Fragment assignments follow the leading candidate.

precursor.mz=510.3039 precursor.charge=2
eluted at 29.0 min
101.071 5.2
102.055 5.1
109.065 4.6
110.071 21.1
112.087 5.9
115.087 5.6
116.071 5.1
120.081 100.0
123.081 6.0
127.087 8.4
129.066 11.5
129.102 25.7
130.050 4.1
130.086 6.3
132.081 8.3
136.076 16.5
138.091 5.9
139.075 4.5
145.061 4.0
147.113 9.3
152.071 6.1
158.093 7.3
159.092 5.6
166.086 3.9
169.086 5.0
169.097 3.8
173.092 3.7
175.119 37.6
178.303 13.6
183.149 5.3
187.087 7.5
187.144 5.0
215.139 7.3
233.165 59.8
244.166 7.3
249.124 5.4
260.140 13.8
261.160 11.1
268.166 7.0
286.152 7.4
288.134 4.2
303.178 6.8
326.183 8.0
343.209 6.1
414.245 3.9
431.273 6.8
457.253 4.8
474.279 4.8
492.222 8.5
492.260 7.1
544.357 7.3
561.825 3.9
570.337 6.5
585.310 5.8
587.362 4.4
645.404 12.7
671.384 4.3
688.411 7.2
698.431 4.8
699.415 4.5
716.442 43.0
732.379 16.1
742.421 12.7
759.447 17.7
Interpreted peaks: [(120.081, "Imm-F"), (233.165, "a2"), (175.119, "y1"), (759.447, "y6"), (742.421, "y6-NH3"), (261.160, "b2"), (286.152, "y2-NH3"), (158.093, "y1-NH3"), (215.139, "int. TL"), (688.411, "y5"), (303.178, "y2"), (570.337, "y4-NH3"), (112.087, "Imm-R-NH3"), (101.071, "Imm-Q"), (187.144, "int. TL-CO"), (457.253, "y3-NH3"), (474.279, "y3"), (699.415, "b6-H2O"), (587.362, "y4"), (671.384, "y5-NH3"), (414.245, "b7-H2O^2"), (173.092, "int. AT")]
Assignment: FIATLK(+43.01)QR
Est. probability: 0.80
Measured neutral mass: 1018.593 Da

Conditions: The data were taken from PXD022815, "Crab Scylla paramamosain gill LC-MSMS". The sample was obtained from Scylla paramamosain. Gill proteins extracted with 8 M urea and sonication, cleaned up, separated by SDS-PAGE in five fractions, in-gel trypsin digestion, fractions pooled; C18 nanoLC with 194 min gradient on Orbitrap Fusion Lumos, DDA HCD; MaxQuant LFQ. The protease here was trypsin. Fragmentation by HCD; spectra measured on Orbitrap Fusion Lumos.